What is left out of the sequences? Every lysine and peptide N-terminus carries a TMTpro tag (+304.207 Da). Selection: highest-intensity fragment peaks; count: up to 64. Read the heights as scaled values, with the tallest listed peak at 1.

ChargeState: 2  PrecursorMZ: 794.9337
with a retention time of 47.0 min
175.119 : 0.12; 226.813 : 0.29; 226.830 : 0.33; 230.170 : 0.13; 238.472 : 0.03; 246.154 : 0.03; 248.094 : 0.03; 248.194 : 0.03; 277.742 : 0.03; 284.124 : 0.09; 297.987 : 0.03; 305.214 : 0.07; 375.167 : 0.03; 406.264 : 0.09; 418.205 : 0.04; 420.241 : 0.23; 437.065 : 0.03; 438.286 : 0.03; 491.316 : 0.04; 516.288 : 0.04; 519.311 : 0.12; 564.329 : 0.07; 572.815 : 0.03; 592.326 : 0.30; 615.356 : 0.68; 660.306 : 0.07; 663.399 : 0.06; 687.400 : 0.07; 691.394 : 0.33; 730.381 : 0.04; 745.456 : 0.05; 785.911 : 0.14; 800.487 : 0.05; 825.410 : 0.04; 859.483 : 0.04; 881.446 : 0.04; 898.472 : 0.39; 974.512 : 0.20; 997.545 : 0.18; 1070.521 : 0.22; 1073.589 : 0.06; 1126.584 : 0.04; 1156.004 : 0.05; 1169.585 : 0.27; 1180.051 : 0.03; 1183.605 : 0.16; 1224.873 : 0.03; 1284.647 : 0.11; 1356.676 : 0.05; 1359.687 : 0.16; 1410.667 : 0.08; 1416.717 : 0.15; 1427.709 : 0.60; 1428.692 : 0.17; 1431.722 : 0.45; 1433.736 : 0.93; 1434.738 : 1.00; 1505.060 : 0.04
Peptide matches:
1) TGEVPADVAAQAR 0.99
Modified residues: only the fixed ones | Share of listed intensity explained: 33% | Bond coverage: 9 of 12 | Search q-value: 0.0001 | Order not fixed by the main ion series: P5-A6, A9-Q11
Identified fragments: {"y1": 175.119, "y2": 246.154, "y5": 516.288, "y6": 615.356, "y7": 730.381, "y9": 898.472, "y10": 997.545, "y11": 1126.584, "y12": 1183.605, "b1": 406.264, "b3": 592.326, "b4": 691.394, "b6": 859.483, "b7": 974.512, "b8": 1073.589, "y9-NH3": 881.446, "a3": 564.329, "a4": 663.399, "internal PAD": 284.124, "whole tag": 305.214}
Likely co-fragmented peptide: DVPAIEQNAGDR [z=2] - y4 418.205, b2 519.311, y6 660.306, b4 687.400, b5 800.487, y10 1070.521, y11 1169.585

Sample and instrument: The digestion used trypsin. The instrument was Orbitrap Fusion Lumos.